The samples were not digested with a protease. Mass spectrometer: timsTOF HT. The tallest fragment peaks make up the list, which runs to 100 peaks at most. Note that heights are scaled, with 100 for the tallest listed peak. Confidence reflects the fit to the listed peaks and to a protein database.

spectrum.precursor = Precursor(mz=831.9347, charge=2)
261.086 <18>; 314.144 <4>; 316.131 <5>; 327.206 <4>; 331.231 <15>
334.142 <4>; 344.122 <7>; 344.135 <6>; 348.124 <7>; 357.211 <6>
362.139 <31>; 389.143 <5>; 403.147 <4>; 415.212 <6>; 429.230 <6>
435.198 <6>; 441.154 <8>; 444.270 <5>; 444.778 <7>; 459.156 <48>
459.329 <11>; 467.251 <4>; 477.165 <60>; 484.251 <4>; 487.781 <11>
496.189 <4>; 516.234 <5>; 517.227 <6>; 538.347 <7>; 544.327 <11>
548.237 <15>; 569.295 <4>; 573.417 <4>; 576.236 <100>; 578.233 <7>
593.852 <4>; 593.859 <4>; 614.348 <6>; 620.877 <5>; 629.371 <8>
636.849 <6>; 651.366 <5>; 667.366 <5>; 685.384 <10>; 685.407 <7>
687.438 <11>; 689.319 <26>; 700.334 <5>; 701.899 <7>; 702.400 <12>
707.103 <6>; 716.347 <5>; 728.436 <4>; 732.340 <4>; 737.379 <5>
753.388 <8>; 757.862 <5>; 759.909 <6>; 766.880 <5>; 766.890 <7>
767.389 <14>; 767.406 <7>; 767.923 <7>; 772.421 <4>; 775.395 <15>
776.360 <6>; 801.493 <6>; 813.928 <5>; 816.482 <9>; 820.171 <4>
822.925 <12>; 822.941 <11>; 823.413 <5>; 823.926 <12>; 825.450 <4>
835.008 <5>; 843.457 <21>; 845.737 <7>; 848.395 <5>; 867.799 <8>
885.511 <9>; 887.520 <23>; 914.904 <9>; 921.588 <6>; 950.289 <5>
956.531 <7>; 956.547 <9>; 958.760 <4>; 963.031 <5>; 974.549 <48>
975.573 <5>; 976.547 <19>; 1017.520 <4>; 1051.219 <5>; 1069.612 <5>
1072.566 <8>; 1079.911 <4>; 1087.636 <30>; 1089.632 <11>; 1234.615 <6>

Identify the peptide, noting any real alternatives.
[+42.0106]-SMTDVLSAEDIKKAI
ID confidence: 0.99

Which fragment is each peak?
  261.086 b_2
  331.231 y_3
  334.142 a_3
  344.122 b_3-H2O
  348.124 int. MTD
  357.211 int. DIK
  362.139 b_3
  403.147 int. SAED
  444.270 y_8^2+
  459.156 b_4-H2O
  459.329 y_4
  477.165 b_4
  487.781 y_9^2+
  544.327 y_10^2+
  548.237 a_5
  576.236 b_5
  593.859 y_11^2+
  651.366 y_12^2+
  687.438 y_6
  689.319 b_6
  701.899 y_13^2+
  757.862 b_14-NH3^2+
  767.406 y_14^2+
  776.360 b_7
  816.482 y_7
  822.925 p-H2O^2+
  823.413 p-NH3^2+
  887.520 y_8
  956.547 y_9-H2O
  974.549 y_9
  1069.612 y_10-H2O
  1087.636 y_10

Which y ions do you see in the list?
y3, y4, y6, y7, y8, y9, y10, y11, y12, y13 and y14.

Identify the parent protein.
Parvalbumin alpha (Pvalb, P32848), residues 2 to 16.